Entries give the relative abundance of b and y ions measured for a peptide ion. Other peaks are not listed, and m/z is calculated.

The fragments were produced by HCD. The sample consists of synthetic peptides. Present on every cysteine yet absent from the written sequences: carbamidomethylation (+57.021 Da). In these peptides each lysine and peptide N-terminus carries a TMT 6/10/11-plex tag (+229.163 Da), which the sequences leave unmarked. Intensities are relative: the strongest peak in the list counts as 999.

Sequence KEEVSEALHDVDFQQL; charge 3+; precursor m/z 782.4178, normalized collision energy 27
132.102	77	y1
260.160	410	y2
294.218	51	b1 2+
358.739	51	b2 2+
388.219	128	y3
423.260	77	b3 2+
472.794	77	b4 2+
516.310	51	b5 2+
535.287	51	y4
580.832	128	b6 2+
587.428	26	b1
616.350	359	b7 2+
650.314	26	y5
672.892	589	b8 2+
741.422	384	b9 2+
749.383	51	y6
798.935	923	b10 2+
848.470	359	b11 2+
905.983	999	b12 2+
979.517	436	b13 2+
1043.547	615	b14 2+
1107.576	77	b15 2+
1160.656	26	b6
1231.693	26	b7
1344.777	103	b8

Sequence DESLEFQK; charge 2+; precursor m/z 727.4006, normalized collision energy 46
345.197	919	b1
376.276	440	y1
474.240	759	b2
504.334	200	y2
561.272	999	b3
651.403	150	y3
674.356	480	b4
803.398	629	b5
950.467	100	b6

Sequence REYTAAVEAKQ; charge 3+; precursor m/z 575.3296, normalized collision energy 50
147.076	714	y1
193.639	300	b1 2+
258.161	599	b2 2+
339.692	185	b3 2+
386.271	970	b1
390.216	899	b4 2+
425.735	999	b5 2+
461.253	785	b6 2+
504.334	728	y2
575.371	785	y3
704.414	585	y4
779.425	571	b4
850.462	699	b5
921.499	542	b6
1020.568	157	b7

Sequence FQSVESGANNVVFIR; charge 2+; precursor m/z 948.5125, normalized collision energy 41
175.119	999	y1
288.203	150	y2
377.239	929	b1
435.271	220	y3
505.297	739	b2
534.340	180	y4
592.329	739	b3
633.408	150	y5
691.398	500	b4
747.451	100	y6
820.440	529	b5
861.494	70	y7
907.472	200	b6
932.531	50	y8
964.494	250	b7
989.553	130	y9
1035.531	250	b8
1076.585	310	y10
1149.574	160	b9
1205.627	160	y11
1263.617	180	b10
1304.696	90	y12
1362.685	30	b11
1391.728	150	y13
1461.754	10	b12
1519.786	90	y14
1721.906	40	b14

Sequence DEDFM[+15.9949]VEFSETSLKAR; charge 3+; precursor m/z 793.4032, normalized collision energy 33
175.119	410	y1
246.156	120	y2
302.211	40	y3 2+
345.197	330	b1
358.753	40	y4 2+
402.269	150	y5 2+
452.793	410	y6 2+
474.240	220	b2
517.314	100	y7 2+
560.830	100	y8 2+
589.267	999	b3
603.414	80	y3
634.364	480	y9 2+
698.885	120	y10 2+
736.335	500	b4
748.420	210	y11 2+
803.530	130	y5
883.370	260	b5
895.471	60	y13 2+
982.439	80	b6
1033.620	100	y7
1102.545	60	b15 2+
1120.652	240	y8
1267.721	90	y9
1396.763	70	y10

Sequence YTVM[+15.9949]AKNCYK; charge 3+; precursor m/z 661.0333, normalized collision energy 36
376.276	615	y1
393.234	999	b1
494.281	692	b2
539.339	538	y2
584.844	230	b6 2+
585.839	307	y5 2+
593.350	615	b3
621.357	692	y6 2+
641.865	77	b7 2+
694.875	154	y7 2+
721.880	154	b8 2+
740.385	77	b4
744.409	154	y8 2+
794.933	307	y9 2+
803.412	154	b9 2+
813.413	768	y4
1170.671	230	y5
1241.708	77	y6
1605.817	307	b9

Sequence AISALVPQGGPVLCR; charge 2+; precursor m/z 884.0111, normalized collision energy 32
175.119	70	y1
301.207	250	b1
335.150	20	y2
414.291	250	b2
448.234	30	y3
492.258	10	y9 2+
501.323	150	b3
572.361	260	b4
644.355	20	y5
685.445	549	b5
701.376	20	y6
758.398	50	y7
784.513	779	b6
886.456	20	y8
983.509	999	y9
1009.624	30	b8
1066.646	10	b9
1082.578	190	y10
1123.667	30	b10
1195.662	120	y11
1266.699	90	y12
1319.788	10	b12
1353.731	250	y13
1432.873	10	b13
1466.815	130	y14
1592.903	20	b14

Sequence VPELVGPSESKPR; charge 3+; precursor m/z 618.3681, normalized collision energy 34
175.119	40	y1
272.172	130	y2
315.218	30	y3 2+
329.239	999	b1
358.734	240	y4 2+
423.256	20	y5 2+
515.298	180	y7 2+
543.809	280	y8 2+
555.334	200	b3
593.343	90	y9 2+
629.430	10	y3
649.885	160	y10 2+
668.418	200	b4
714.406	30	y11 2+
716.462	40	y4
762.933	809	y12 2+
767.486	80	b5
791.466	50	b11 2+
824.508	60	b6
839.993	20	b12 2+
845.504	20	y5
932.536	20	y6
1029.589	60	y7
1086.610	130	y8
1137.635	10	b9
1185.679	30	y9

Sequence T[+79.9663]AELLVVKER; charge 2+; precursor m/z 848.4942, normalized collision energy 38
175.119	999	y1
304.162	120	y2
411.184	500	b1
482.221	80	b2
543.366	240	y7 2+
607.887	60	y8 2+
611.264	220	b3
643.406	509	y9 2+
661.419	300	y3
724.348	150	b4
760.488	450	y4
859.556	549	y5
972.640	480	y6
1085.724	410	y7
1214.767	180	y8
1285.804	579	y9

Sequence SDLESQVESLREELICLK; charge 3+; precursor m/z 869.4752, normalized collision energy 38
317.202	166	b1
376.276	699	y1
381.741	33	y4 2+
432.229	999	b2
489.360	300	y2
545.313	166	b3
645.376	67	y8 2+
649.390	633	y3
674.356	466	b4
701.918	67	y9 2+
737.391	166	b11 2+
745.434	466	y10 2+
761.388	133	b5
762.474	266	y4
801.912	100	b12 2+
809.955	67	y11 2+
859.490	200	y12 2+
866.434	233	b13 2+
875.559	233	y5
889.446	366	b6
922.976	133	b14 2+
967.035	300	y14 2+
979.518	133	b15 2+
988.515	233	b7
1004.601	100	y6
1031.556	133	y15 2+
1059.533	166	b16 2+
1088.098	366	y16 2+
1116.075	67	b17 2+
1117.557	300	b8
1133.644	166	y7
1145.612	67	y17 2+
1204.589	67	b9

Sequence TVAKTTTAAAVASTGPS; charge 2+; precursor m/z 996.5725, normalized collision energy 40
203.103	430	y2
260.124	120	y3
331.218	80	b1
361.172	30	y4
430.286	70	b2
448.204	10	y5
501.323	50	b3
616.884	529	b8 2+
652.403	999	b9 2+
687.922	979	b10 2+
737.456	240	b11 2+
772.974	100	b12 2+
816.490	10	b13 2+
858.581	70	b4
959.629	30	b5
1060.677	30	b6
1161.724	50	b7
1232.761	50	b8
1303.799	70	b9
1374.836	60	b10
1473.904	10	b11